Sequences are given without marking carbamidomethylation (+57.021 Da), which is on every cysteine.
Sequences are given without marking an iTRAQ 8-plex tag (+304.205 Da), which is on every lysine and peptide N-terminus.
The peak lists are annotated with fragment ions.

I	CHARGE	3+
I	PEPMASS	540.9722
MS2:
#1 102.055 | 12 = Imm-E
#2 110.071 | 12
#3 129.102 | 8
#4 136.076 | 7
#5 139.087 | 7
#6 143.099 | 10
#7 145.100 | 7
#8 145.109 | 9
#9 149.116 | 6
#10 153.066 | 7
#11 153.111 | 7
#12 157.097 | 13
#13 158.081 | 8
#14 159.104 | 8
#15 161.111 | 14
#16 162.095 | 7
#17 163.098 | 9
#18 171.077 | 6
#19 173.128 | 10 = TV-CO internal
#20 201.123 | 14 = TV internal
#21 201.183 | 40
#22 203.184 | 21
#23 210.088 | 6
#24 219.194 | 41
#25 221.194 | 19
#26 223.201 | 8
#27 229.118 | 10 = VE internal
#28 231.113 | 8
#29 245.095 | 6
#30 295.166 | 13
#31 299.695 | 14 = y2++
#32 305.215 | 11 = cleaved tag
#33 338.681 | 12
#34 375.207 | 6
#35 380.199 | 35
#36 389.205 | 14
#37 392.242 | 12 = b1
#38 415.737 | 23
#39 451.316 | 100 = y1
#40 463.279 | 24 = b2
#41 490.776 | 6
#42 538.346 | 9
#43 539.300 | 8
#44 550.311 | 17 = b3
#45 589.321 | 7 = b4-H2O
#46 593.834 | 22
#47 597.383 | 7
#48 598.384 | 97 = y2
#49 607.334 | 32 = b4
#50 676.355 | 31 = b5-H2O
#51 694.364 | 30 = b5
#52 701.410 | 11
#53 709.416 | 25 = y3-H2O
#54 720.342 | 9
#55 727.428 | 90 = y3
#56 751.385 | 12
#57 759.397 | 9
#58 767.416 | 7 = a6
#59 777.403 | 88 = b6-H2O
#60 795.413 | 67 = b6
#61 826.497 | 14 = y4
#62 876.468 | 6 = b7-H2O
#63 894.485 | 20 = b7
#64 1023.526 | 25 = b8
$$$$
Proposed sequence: SASGSTVEFK
Assignment confidence: 99%
Theoretical neutral mass: 1619.8980 Da | Share of listed intensity explained: 61% | Bonds covered: 9 of 9 | Neutral mass: 1619.895 Da | Order taken from the database: none

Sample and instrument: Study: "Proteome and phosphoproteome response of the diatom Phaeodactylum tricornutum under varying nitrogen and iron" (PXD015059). The sample analysed here came from Phaeodactylum tricornutum. Sample conditions: material: cells; fraction: fraction 2. Analysis was carried out on LTQ Orbitrap Velos.